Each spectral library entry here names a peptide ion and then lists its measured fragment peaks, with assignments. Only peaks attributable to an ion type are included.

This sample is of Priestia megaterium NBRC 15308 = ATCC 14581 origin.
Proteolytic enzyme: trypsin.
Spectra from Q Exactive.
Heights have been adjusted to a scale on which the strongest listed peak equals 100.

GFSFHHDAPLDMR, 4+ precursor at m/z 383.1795
peak 450.193 1 "b8 2+"
peak 421.186 5 "y3"
peak 414.672 1 "b7 2+"
peak 306.158 24 "y2"
peak 205.097 2 "b2"
peak 177.102 11 "a2"
peak 175.119 8 "y1"
peak 158.092 2 "y1-NH3"
peak 120.081 100 "imm(F)"
peak 110.071 3 "imm(H)"
Match confidence: 0.99

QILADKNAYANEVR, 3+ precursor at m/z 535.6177
peak 936.452 49 "y8"
peak 919.427 11 "y8-NH3"
peak 822.408 59 "y7"
peak 766.408 8 "b7-NH3"
peak 751.372 66 "y6"
peak 651.384 9 "b6-H2O"
peak 588.309 93 "y5"
peak 571.282 10 "y5-NH3"
peak 523.283 31 "b5-H2O"
peak 517.271 64 "y4"
peak 500.247 18 "y4-NH3"
peak 429.209 8 "int(ADKN)"
peak 408.259 10 "b4-H2O"
peak 403.229 11 "y3"
peak 338.204 12 "b3-NH3"
peak 337.223 19 "b3-H2O"
peak 315.129 8 "int(ANE)"
peak 300.155 9 "int(LAD)"
peak 274.187 100 "y2"
peak 257.160 10 "y2-NH3"
peak 244.129 12 "int(DK)"
peak 244.093 7 "int(NE)"
peak 224.139 44 "b2-H2O"
peak 214.155 43 "a2"
peak 186.087 9 "int(NA)"
peak 185.128 10 "int(LA)"
peak 175.119 79 "y1"
peak 158.092 22 "y1-NH3"
peak 157.133 9 "int(LA-CO)"
peak 136.076 78 "imm(Y)"
Match confidence: 0.99

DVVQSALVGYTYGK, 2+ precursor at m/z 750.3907
peak 900.476 9 "y8"
peak 787.395 14 "y7"
peak 688.331 49 "y6"
peak 468.244 34 "y4"
peak 367.196 28 "y3"
peak 322.139 6 "int(GYT)"
peak 314.172 6 "b3"
peak 296.160 5 "b3-H2O"
peak 265.117 6 "int(YT)"
peak 237.123 5 "int(YT-CO)"
peak 228.134 24 "int(VQ)"
peak 216.097 5 "int(QS)"
peak 215.103 99 "b2"
peak 204.134 24 "y2"
peak 198.088 7 "int(QS-H2O)"
peak 187.107 100 "a2"
peak 186.124 10 "y2-H2O"
peak 147.113 10 "y1"
peak 136.076 22 "imm(Y)"
peak 130.086 14 "y1-NH3"
peak 129.102 25 "y1-H2O"
Match confidence: 0.99